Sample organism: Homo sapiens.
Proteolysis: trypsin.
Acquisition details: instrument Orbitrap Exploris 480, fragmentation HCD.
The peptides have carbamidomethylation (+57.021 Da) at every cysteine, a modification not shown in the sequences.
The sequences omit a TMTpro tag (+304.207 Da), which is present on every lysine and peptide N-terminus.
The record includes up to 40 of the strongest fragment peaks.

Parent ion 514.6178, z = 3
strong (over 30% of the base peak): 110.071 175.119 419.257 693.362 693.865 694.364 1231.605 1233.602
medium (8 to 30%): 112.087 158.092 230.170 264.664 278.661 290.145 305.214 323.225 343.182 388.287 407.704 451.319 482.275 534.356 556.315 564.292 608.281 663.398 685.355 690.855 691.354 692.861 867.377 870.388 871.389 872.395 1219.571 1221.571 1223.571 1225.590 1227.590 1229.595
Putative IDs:
1. EKEQEDR, probability 90%
Molecular formula: C52[13C]14H110N14[15N]4O23
Monoisotopic mass: 1540.8342 Da
Error: -1.7 ppm
Bond coverage: 2 of 6
Taxon: Homo sapiens
Neutral mass: 1540.832 Da
Peaks accounted for: 175.119 y1 | 290.145 y2 | 158.092 y1-NH3 | 112.087 R-NH3 immonium | 305.214 whole tag